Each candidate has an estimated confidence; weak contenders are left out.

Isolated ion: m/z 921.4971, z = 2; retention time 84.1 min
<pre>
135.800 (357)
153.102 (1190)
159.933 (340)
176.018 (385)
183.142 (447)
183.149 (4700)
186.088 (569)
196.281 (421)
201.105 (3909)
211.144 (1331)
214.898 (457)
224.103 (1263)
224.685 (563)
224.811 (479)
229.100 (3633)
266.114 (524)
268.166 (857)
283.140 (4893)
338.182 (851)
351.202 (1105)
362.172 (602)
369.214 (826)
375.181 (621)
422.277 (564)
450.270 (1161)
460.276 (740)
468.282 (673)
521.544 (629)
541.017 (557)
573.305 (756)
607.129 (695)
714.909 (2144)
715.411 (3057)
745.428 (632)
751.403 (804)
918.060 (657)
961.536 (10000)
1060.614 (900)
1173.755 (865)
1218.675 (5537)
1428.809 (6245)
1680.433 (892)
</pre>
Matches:
- NAPMPIGTVPIYQALEK (almost certain)
Mods: none; Chemical formula: C84H136N20O24S; Monoisotopic mass: 1840.9757 Da; Bonds covered: 8 of 16; Source protein: Phosphomethylpyrimidine synthase (thiC, A0A2K8U7H0); Residues: 281-297; Measured neutral mass: 1840.980 Da; Residues whose order the peaks leave open: N1-A2, P5-I6, G7-T8, P10-I11, Y12-Q13, A14-K17
Interpreted peaks: internal-PI-CO (183.149), b2 (186.088), internal-PM-CO (201.105), internal-PI (211.144), internal-PM (229.100), b3-NH3 (266.114), internal-PIG (268.166), b3 (283.140), internal-PIGT (369.214), y4 (460.276), internal-PIGTV (468.282), internal-PIYQA (573.305), y13++ (714.909), y13++ M+1 (715.411), y6 (751.403), y8 (961.536), y9 (1060.614), y11 (1218.675), y13 (1428.809)

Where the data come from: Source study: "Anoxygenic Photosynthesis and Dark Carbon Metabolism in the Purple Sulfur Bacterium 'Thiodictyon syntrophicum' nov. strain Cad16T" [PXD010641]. Derived from Candidatus Thiodictyon syntrophicum str. Cad16. The sample: strain: Cad16T; genome: GCA_002813775.1; material: cells from in situ dialysis bag culture; medium: autotrophic Pfennig's medium II; setting: Lake Cadagno chemocline, in situ. Digestion enzyme: trypsin. Acquisition details: instrument Q Exactive, fragmentation HCD.